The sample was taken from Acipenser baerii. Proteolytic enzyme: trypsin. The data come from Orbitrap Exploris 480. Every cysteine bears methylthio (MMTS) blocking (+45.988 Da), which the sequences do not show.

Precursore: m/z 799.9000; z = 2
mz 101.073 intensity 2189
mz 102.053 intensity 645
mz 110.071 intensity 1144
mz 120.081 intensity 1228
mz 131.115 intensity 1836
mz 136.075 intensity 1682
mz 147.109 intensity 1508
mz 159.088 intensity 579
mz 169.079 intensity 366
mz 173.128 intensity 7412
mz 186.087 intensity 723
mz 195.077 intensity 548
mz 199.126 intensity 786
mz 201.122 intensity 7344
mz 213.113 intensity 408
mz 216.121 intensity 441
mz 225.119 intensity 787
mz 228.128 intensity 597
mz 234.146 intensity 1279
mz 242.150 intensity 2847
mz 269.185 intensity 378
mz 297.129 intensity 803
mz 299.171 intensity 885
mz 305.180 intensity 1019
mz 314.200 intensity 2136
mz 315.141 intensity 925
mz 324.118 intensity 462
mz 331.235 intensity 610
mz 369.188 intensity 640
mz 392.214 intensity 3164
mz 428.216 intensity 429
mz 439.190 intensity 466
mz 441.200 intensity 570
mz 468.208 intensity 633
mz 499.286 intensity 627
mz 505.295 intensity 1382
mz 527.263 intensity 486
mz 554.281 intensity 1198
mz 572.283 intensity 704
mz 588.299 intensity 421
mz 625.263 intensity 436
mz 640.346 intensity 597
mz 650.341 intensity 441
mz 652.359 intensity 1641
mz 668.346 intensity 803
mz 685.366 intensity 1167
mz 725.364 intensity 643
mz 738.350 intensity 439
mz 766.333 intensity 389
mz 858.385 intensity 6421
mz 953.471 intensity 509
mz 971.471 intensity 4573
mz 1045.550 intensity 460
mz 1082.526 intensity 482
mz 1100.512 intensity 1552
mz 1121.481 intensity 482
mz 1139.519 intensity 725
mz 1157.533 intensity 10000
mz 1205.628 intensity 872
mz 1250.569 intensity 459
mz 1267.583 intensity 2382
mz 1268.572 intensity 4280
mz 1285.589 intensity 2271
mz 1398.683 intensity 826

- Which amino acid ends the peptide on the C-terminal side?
  Lysine [K].

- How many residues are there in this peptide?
  15 residues.

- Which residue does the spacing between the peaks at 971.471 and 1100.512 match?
  Observed 129.041, residue mass 129.043, matched to glutamate (E).

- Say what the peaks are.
  1157.533 -> y11, 173.128 -> a2, 201.122 -> b2, 858.385 -> y8, 971.471 -> y9, 1268.572 -> y12-NH3, 392.214 -> y4, 242.150 -> internal LQ, 1267.583 -> y12-H2O, 1285.589 -> y12, 652.359 -> y6, 1100.512 -> y10, 505.295 -> y5, 234.146 -> y2, 120.081 -> immonium F, 305.180 -> y3, 299.171 -> internal LQG, 1398.683 -> y13, 1139.519 -> y11-H2O, 186.087 -> internal QG, 499.286 -> b5, 953.471 -> y9-H2O, 428.216 -> internal LQGE

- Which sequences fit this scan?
  SLLQGELGCFLSASK
Estimated probability: 99%

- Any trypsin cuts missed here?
  No, none.